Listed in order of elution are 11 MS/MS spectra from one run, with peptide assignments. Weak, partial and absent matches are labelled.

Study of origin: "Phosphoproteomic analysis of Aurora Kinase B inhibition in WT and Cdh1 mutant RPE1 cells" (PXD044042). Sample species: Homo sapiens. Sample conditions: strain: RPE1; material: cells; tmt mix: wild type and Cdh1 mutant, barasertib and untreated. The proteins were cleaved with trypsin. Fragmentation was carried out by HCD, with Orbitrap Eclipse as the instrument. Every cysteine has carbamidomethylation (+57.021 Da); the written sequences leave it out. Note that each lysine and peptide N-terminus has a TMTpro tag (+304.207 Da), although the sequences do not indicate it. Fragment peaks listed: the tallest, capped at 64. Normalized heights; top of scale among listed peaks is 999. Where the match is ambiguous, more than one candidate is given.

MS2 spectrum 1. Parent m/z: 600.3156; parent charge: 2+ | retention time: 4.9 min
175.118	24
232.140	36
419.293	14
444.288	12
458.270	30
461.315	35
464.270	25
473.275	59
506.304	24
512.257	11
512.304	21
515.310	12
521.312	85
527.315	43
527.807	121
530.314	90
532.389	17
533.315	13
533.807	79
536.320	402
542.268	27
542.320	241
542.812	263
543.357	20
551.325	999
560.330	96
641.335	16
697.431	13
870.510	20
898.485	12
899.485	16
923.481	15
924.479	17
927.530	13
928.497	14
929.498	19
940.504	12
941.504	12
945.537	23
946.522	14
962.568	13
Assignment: RVPGS[+79.9663]SGR - 0.50 or RVPGSS[+79.9663]GR - 0.45
Source protein: Serine/threonine-protein kinase OSR1 (OXSR1, O95747)
Peak labels, taking the likeliest candidate:
ion	m/z
parent-98^2+	551.325
y2	232.140
b1	461.315
y6-98	542.268
b7-98^2+	464.270
y1	175.118
b6-98	870.510
b2-17	543.357
a2	532.389
y7-98	641.335
b4-17	697.431
b7-98	927.530

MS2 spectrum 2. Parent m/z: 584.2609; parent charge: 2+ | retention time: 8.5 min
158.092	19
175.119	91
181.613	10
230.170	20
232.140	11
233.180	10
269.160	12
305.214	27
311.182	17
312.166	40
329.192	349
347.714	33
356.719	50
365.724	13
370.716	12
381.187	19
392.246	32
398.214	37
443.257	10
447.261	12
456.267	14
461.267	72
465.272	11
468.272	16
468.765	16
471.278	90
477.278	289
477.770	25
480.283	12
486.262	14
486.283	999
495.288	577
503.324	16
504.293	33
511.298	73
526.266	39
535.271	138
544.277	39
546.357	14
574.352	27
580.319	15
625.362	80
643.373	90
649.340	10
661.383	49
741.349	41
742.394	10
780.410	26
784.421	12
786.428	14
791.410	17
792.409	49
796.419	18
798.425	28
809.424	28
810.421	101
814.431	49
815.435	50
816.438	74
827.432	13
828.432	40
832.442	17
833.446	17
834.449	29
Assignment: SS[+79.9663]LS[+79.9663]PGR - 0.90
Modified residues: phosphorylation on S2 and phosphorylation on S4; Mass error: +1.2 ppm; Order not fixed by the main ion series: S2-S4
Peak labels:
ion	m/z
y3	329.192
parent-98^2+	535.271
y1	175.119
y5-98	511.298
b2-98	461.267
b4-98	741.349
y3-17	312.166
y4-98	398.214
b1	392.246
intact tag	305.214
b3-98	574.352
y1-17	158.092
y3-18	311.182
y2	232.140

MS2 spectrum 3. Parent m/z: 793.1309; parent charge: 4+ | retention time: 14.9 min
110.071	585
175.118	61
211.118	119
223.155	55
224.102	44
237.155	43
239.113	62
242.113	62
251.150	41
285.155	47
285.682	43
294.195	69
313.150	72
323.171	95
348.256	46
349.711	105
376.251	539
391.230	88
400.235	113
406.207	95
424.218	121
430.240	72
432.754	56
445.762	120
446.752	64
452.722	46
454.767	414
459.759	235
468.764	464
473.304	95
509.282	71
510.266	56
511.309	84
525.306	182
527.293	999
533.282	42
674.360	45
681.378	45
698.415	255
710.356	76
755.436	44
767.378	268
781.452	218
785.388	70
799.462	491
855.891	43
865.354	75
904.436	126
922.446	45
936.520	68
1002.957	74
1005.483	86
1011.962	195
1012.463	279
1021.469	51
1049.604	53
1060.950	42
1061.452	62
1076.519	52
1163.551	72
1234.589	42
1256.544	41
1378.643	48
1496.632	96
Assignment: APPQTHLPSGASSGTGSASATHGGGS[+79.9663]PPGTR - 0.99
Modified residues: phosphorylation on S26; Mass error: +1.1 ppm; Source protein: Large proline-rich protein BAG6 (BAG6, P46379); Order not fixed by the main ion series: P3-Q4, P8-A11, S12-H22, G23-S26, P28-T30
Peak labels:
ion	m/z
y5	527.293
imm. H	110.071
b1	376.251
b5	799.462
b6^2+	468.764
y24-98^2+ 13C	1012.463
y9-98	767.378
b4	698.415
b6-18^2+	459.759
b5-18	781.452
y24-98^2+	1011.962
b7^2+	525.306
y10-98	904.436
int(PPQT)	424.218
int(TH-28)	211.118
int(PPQ)	323.171
b2	473.304
y11-98	1005.483
y8-98	710.356
y9	865.354
y4	430.240
int(PSGA)	313.150
y13-98	1163.551
y5-18	509.282
b6	936.520
y24^2+ 13C	1061.452
int(TH)	239.113
int(PSG)	242.113
y1	175.118
y5-17	510.266
int(HL-28)	223.155
b7	1049.604
y12-98	1076.519
y16-98	1378.643
y10-98^2+	452.722
a1	348.256
b11^2+	681.378
int(PPQTHL)	674.360
int(PSG-18)	224.102
y20-98^2+	855.891
y24^2+	1060.950
y14-98	1234.589
int(HL)	251.150

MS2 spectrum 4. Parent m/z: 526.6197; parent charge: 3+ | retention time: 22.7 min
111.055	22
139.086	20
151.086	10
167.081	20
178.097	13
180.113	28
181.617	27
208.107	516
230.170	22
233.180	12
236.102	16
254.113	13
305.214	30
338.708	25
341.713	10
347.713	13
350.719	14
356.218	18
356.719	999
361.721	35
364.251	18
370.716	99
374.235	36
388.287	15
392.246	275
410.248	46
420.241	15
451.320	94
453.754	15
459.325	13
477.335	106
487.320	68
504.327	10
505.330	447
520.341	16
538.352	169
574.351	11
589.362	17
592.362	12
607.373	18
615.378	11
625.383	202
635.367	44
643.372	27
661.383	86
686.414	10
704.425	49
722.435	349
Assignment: SLSS[+79.9663]PPSSK - 0.99
Modified residues: phosphorylation on S4; Mass error: +0.9 ppm; Source protein: Nuclear factor 1 B-type (NFIB, O00712); Order not fixed by the main ion series: none
Peak labels:
ion	m/z
b2	505.330
y4	722.435
b1	392.246
y3	625.383
y2	538.352
a2	477.335
y1	451.320
b4-98	661.383
b2-18	487.320
y4-18	704.425
y5^2+	410.248
y4^2+	361.721
intact tag	305.214
y3-18	607.373
a1	364.251
y2-18	520.341
b3	592.362
b3-18	574.351

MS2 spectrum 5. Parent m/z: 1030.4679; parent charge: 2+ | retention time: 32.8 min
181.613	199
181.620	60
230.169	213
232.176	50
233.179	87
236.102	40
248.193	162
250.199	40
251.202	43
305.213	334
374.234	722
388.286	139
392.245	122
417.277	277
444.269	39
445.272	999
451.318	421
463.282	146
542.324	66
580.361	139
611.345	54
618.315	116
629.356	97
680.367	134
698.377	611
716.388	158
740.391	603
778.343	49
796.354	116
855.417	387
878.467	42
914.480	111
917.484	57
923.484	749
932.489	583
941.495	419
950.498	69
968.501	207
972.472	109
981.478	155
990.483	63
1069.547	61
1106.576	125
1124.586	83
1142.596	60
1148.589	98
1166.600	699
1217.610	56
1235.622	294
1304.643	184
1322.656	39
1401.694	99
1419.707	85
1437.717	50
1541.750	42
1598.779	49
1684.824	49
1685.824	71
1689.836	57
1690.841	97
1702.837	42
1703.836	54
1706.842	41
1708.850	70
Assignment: S[+79.9663]APSS[+79.9663]PTLDCEK - 0.65 or SAPS[+79.9663]S[+79.9663]PTLDCEK - 0.35
Source protein: Nuclear distribution protein nudE-like 1 (NDEL1, Q9GZM8)
Peak labels, taking the likeliest candidate:
ion	m/z
b2-98	445.272
y7	1166.600
y3	740.391
y1	451.318
y4	855.417
intact tag	305.213
y8-98	1235.622
y5	968.501
parent-98^2+	981.478
y2	580.361
y8-98^2+	618.315
b5-98	796.354
y7-18	1148.589
b4-98	629.356
y10-98	1419.707
y5-18	950.498
b3-98	542.324
y6	1069.547
y9-98	1322.656

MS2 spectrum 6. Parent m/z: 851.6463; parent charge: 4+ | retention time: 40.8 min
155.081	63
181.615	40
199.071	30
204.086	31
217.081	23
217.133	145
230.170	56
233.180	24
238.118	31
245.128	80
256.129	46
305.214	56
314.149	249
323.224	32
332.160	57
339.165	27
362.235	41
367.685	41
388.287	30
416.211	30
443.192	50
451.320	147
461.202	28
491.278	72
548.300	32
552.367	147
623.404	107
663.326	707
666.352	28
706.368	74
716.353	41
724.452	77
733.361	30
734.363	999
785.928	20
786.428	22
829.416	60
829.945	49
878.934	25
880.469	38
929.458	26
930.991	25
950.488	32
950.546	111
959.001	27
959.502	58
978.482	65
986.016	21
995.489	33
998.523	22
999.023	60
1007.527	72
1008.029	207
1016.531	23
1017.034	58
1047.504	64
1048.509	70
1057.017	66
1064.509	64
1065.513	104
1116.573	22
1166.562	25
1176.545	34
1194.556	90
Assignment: GEGDAPFSEPGTTSTQRPS[+79.9663]S[+79.9663]PETATK - 0.20 or GEGDAPFSEPGTTS[+79.9663]TQRPSS[+79.9663]PETATK - 0.20 or GEGDAPFSEPGT[+79.9663]TSTQRPSS[+79.9663]PETATK - 0.10 or GEGDAPFSEPGTT[+79.9663]STQRPSS[+79.9663]PETATK - 0.10 or none of these - 0.40
Peak labels, taking the likeliest candidate:
ion	m/z
b5	734.363
b4	663.326
int(PFS-18)	314.149
y1	451.320
y2	552.367
int(PF-28)	217.133
y6	950.546
y3	623.404
b8	1065.513
b9	1194.556
int(PF)	245.128
y4	724.452
a5	706.368
b2	491.278
b8-18 13C	1048.509
b7	978.482
b8-18	1047.504
int(PG)	155.081
int(PFS)	332.160
intact tag	305.214
int(PGT)	256.129
b5-18	716.353
b1	362.235
b9-18	1176.545
b3	548.300
a7	950.488
int(PGT-18)	238.118
int(SE-18)	199.071
int(PFSE)	461.202
a9	1166.562
int(SE)	217.081

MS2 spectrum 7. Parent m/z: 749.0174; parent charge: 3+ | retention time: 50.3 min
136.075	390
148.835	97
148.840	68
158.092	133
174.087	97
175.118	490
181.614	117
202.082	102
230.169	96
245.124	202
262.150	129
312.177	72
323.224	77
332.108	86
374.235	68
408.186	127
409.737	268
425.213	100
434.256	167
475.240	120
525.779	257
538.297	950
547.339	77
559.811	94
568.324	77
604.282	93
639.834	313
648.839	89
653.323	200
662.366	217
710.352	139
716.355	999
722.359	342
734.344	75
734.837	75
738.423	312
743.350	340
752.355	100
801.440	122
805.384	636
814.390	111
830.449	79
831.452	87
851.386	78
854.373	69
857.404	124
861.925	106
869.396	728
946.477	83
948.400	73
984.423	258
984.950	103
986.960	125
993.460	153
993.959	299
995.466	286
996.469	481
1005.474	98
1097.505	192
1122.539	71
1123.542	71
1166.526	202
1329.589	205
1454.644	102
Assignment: ELDRYS[+79.9663]LDSEDLYSR - 0.99
Modified residues: phosphorylation on S6; Mass error: +1.4 ppm; Source protein: SH3 and multiple ankyrin repeat domains protein 2 (SHANK2, Q9UPX8); Order not fixed by the main ion series: Y5-S6, S9-E10
Peak labels:
ion	m/z
parent-98^3+	716.355
y4	538.297
y7	869.396
b11-98^2+	805.384
y1	175.118
imm. Y	136.075
b8-98^2+	639.834
b4^2+	409.737
y8	984.423
b6-98^2+	525.779
b3	662.366
y11-98	1329.589
y10-98	1166.526
y2-17	245.124
y5	653.323
y9	1097.505
b1	434.256
y1-17	158.092
y2	262.150
y3-17	408.186
y14-98^2+	857.404
b4-17	801.440
b12-98^2+	861.925
y3	425.213
int(DSE)	332.108
y7-18	851.386
b2	547.339
b11^2+	854.373

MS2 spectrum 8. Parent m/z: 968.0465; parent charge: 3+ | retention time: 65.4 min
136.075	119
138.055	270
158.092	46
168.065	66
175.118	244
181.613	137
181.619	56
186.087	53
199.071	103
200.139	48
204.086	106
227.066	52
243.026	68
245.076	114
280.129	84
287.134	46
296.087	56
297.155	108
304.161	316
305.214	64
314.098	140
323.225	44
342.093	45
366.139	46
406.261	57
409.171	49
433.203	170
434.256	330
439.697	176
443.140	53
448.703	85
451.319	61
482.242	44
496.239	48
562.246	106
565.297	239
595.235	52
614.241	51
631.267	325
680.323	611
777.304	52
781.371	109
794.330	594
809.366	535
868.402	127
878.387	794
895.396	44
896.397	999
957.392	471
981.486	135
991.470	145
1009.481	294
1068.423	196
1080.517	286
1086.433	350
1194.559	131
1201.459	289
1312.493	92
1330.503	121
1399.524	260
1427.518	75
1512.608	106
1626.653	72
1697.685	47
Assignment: EMDESLANLS[+79.9663]EDEYYS[+79.9663]EEER - 0.99
Modified residues: phosphorylation on S10 and phosphorylation on S16; Mass error: +0.9 ppm; Source protein: Lysine-specific histone demethylase 1A (KDM1A, O60341); Order not fixed by the main ion series: L9-S16
Peak labels:
ion	m/z
b5	896.397
b5-18	878.387
b3	680.323
y6-98	794.330
b4	809.366
y7-98	957.392
y8-98	1086.433
b1	434.256
y5-98	631.267
y2	304.161
b6	1009.481
y9-98	1201.459
b7	1080.517
y1	175.118
b2	565.297
y3	433.203
b6-18	991.470
a6	981.486
b8	1194.559
a5	868.402
y10-98	1330.503
imm. Y	136.075
int(DE)	245.076
a4	781.371
y4	562.246
intact tag	305.214
a1	406.261
int(AN)	186.087
int(DE-18)	227.066
y2-17	287.134
y1-17	158.092

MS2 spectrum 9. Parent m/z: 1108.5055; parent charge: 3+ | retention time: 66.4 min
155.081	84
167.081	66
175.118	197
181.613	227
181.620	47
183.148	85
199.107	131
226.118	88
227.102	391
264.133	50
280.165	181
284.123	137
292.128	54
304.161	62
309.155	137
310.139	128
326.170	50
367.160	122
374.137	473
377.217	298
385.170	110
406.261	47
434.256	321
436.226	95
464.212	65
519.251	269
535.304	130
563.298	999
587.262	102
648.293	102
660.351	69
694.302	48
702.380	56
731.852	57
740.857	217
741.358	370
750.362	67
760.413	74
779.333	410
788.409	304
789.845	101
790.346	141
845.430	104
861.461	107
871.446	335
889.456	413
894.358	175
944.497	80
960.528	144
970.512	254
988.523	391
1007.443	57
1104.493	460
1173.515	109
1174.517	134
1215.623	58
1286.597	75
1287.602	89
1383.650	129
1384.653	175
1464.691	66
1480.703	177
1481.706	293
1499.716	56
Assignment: EEPQTVPEM[+15.9949]PGETPPLS[+79.9663]PIDMESQER - 0.99
Modified residues: oxidation on M9 and phosphorylation on S17; Mass error: -0.0 ppm; Source protein: Transcription factor Jun (JUN, P05412); Order not fixed by the main ion series: P7-T13, P14-S17, S23-Q24
Peak labels:
ion	m/z
b2	563.298
int(PEM[+15.9949])	374.137
y9	1104.493
b5	889.456
y6	779.333
b6	988.523
int(EP)	227.102
y13-98^2+ 13C	741.358
b5-18	871.446
b1	434.256
b4	788.409
y13-98 13C	1481.706
y4	519.251
b6-18	970.512
y13-98^2+	740.857
y1	175.118
y13-98	1480.703
y7	894.358
y12-98 13C	1384.653
a6	960.528
y13^2+ 13C	790.346
int(PGE)	284.123
y10-98 13C	1174.517
int(TP)	199.107
a2	535.304
y12-98	1383.650
int(PGET)	385.170
y10-98	1173.515
a5	861.461
y10-98^2+	587.262
y5	648.293
y13^2+	789.845
y11-98 13C	1287.602
int(PQ)	226.118
int(PG)	155.081
y11-98	1286.597
a4	760.413
b3	660.351
y2	304.161
y8	1007.443
int(VPE)	326.170
a1	406.261

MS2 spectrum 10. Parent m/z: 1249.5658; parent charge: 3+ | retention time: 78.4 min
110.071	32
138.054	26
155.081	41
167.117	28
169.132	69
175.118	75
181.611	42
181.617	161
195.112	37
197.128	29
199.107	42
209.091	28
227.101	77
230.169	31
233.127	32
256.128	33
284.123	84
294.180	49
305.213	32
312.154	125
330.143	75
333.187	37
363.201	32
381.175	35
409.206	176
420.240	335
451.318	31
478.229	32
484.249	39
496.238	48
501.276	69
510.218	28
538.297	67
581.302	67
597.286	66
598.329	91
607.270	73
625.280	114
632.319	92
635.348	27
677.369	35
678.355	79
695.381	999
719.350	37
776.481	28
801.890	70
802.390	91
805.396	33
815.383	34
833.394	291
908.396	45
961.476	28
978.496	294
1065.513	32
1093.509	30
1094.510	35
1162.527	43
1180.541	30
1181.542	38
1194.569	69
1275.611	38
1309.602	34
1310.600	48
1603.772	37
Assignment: DPDSNPYSLLDTS[+79.9663]EPEPPVDSEPGEPPPASAR - 0.50 or DPDSNPYSLLDT[+79.9663]SEPEPPVDSEPGEPPPASAR - 0.30 or DPDSNPYS[+79.9663]LLDTSEPEPPVDSEPGEPPPASAR - 0.05
Source protein: RNA-binding protein FXR2 (FXR2, P51116)
Peak labels, taking the likeliest candidate:
ion	m/z
y7	695.381
b1	420.240
y10	978.496
b5	833.394
int(PPVD)	409.206
int(PVD)	312.154
int(PPVDSE)	625.280
b3	632.319
y6	598.329
y16^2+ 13C	802.390
int(EPG)	284.123
y7-17	678.355
int(EP)	227.101
y1	175.118
y16^2+	801.890
y5	501.276
int(PV-28)	169.132
y12	1194.569
y6-17	581.302
int(PPV)	294.180
y13 13C	1310.600
int(PPVDS)	496.238
b8-18	1162.527
int(EP-28)	199.107
int(PG)	155.081
y5-17	484.249
b9-18	1275.611
b8 13C	1181.542
y3	333.187
b4	719.350
int(PP)	195.112
int(PGEP)	381.175
y7-18	677.369
b7 13C	1094.510
y13	1309.602
b5-18	815.383
a5	805.396
int(PAS)	256.128
int(PPPA)	363.201
intact tag	305.213
a7	1065.513
int(PGEPP)	478.229
b7	1093.509
b8	1180.541
int(PV)	197.128
int(EP-18)	209.091
int(PP-28)	167.117
y10-17	961.476

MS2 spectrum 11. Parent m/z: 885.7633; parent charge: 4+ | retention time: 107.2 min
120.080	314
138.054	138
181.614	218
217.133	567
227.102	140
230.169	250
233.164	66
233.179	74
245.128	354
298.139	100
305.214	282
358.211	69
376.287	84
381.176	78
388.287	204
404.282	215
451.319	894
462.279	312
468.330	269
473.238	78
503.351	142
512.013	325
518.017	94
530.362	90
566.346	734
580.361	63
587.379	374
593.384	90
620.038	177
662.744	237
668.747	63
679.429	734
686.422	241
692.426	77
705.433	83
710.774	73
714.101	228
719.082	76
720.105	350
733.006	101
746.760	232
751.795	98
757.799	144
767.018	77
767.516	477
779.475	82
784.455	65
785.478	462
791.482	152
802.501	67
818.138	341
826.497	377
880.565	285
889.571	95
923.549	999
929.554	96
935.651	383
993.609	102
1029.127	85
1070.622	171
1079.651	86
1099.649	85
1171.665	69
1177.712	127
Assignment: VVKPKS[+79.9663]PEPEATLTFPFLDK - 0.99
Modified residues: phosphorylation on S6; Mass error: +1.2 ppm; Source protein: LIM and calponin homology domains-containing protein 1 (LIMCH1, Q9UPQ0); Order not fixed by the main ion series: P4-K5, S6-E8, P9-A11, T12-L13
Peak labels:
ion	m/z
y5	923.549
y1	451.319
y2	566.346
y3	679.429
int(FP-28)	217.133
b6-98^2+	767.516
b3	935.651
y4	826.497
int(FP)	245.128
imm. F	120.080
y5^2+	462.279
b8-98^2+	880.565
intact tag	305.214
b3^2+	468.330
b1	404.282
b8^3+	620.038
y6	1070.622
b2	503.351
int(PE)	227.102
b10-98^2+	993.609
b5^2+	733.006
int(PEA)	298.139
b8^2+	929.554
int(KP)	530.362
b12-98^2+	1079.651
b11-98^2+	1029.127
a1	376.287
int(PFLD)	473.238
b11^3+	719.082
int(PFL)	358.211
y7	1171.665